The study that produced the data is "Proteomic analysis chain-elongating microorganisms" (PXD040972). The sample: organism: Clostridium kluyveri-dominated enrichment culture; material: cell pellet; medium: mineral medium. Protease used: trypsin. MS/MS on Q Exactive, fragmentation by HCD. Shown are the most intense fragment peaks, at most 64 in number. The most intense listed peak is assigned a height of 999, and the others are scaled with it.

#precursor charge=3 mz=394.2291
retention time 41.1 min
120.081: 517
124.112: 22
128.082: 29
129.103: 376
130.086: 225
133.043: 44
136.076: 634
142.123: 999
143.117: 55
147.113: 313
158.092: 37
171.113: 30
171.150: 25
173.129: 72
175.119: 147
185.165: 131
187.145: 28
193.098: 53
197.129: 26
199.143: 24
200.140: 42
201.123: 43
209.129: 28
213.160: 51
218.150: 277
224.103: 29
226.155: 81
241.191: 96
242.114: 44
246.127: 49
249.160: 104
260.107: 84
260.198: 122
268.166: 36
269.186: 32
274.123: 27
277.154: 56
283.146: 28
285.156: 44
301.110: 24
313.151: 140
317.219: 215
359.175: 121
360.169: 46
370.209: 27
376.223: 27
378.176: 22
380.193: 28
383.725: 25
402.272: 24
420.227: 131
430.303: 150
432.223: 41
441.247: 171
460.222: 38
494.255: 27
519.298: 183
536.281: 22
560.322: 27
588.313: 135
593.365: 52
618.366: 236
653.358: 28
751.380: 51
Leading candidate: KPSGAFYIVAK - 99%
Elemental formula: C57H89N13O14; Monoisotopic mass: 1179.6652 Da; Explained intensity: 58%; Measured neutral mass: 1179.665 Da; Order taken from the database: K1-P2, S3-G4
Assigned peaks:
- 147.113: y1 +K
- 218.150: y2 +A
- 317.219: y3 +V
- 430.303: y4 +I
- 593.365: y5 +Y
- 226.155: b2 +KP
- 370.209: b4 +SG
- 441.247: b5 +A
- 588.313: b6 +F
- 751.380: b7 +Y
- 129.103: y1-H2O
- 130.086: y1-NH3
- 200.140: y2-H2O
- 201.123: y2-NH3
- 209.129: b2-NH3
- 560.322: a6
- 143.117: int(VA-CO)
- 171.113: int(VA)
- 185.165: int(IV-CO)
- 213.160: int(IV)
- 224.103: int(PSG-H2O)
- 242.114: int(PSG)
- 249.160: int(YI-CO)
- 277.154: int(YI)
- 313.151: int(PSGA)
- 376.223: int(YIV)
- 460.222: int(PSGAF)
- 120.081: Imm-F
- 136.076: Imm-Y